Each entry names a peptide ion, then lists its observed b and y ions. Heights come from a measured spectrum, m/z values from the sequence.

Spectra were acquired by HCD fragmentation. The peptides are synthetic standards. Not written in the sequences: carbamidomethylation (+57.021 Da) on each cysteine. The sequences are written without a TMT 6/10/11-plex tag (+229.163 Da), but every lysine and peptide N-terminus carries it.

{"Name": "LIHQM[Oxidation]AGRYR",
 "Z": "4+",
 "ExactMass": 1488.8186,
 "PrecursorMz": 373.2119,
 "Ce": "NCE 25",
 "mz_array": [175.119,276.156,297.202,299.817,311.675,338.182,343.254,345.503,361.232,383.198,384.888,385.192,434.749,449.222,456.338,517.751,574.293,593.397,622.342],
 "intensity_array": [10,4,26,1,16,7,53,11,15,1,2,11,2,33,100,7,2,21,2],
 "label": ["y(1)","y(4)++","b(3)++","y(7)+++","y(5)++","y(2)","b(1)","y(8)+++","b(4)++","y(9)+++","b(8)+++","y(6)++","b(5)++","y(7)++","b(2)","y(8)++","y(9)++","b(3)","y(5)"]}

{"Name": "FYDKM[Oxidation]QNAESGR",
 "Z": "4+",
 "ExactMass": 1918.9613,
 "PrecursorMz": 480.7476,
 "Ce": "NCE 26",
 "mz_array": [175.119,232.140,260.130,319.172,448.215,454.698,506.797,519.252,540.302,580.315,633.295,644.344,655.329,690.841,701.365,761.354,908.389],
 "intensity_array": [13,9,4,45,83,6,83,100,21,29,73,15,14,10,16,27,6],
 "label": ["y(1)","y(2)","y(5)++","y(3)","y(4)","y(8)++","b(4)++","y(5)","b(2)","b(5)++","y(6)","b(6)++","b(3)","y(10)++","b(7)++","y(7)","y(8)"]}

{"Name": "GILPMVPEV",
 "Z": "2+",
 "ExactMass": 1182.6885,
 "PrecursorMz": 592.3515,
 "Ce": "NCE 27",
 "mz_array": [247.129,344.182,400.276,443.250,513.360,741.453,840.521],
 "intensity_array": [3,98,2,2,10,26,100],
 "label": ["y(2)","y(3)","b(2)","y(4)","b(3)","b(5)","b(6)"]}

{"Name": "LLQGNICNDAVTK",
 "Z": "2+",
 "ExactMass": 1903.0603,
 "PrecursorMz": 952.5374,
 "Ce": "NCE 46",
 "mz_array": [343.254,376.276,456.338,477.323,576.392,584.397,641.418,647.429,755.461,762.456,868.545,1036.529,1257.646],
 "intensity_array": [100,29,41,27,7,22,14,10,23,2,4,1,2],
 "label": ["b(1)","y(1)","b(2)","y(2)","y(3)","b(3)","b(4)","y(4)","b(5)","y(5)","b(6)","y(7)","b(9)"]}

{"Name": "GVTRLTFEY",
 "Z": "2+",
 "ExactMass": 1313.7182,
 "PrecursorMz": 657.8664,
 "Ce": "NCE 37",
 "mz_array": [182.081,287.192,311.124,322.208,378.750,386.260,429.274,458.192,487.308,502.808,567.329,643.409,828.425,857.541,929.473,1004.609,1028.541,1133.652],
 "intensity_array": [25,19,5,46,6,35,16,3,23,19,100,8,9,5,19,5,9,4],
 "label": ["y(1)","b(1)","y(2)","b(4)++","b(5)++","b(2)","b(6)++","y(3)","b(3)","b(7)++","b(8)++","b(4)","y(6)","b(6)","y(7)","b(7)","y(8)","b(8)"]}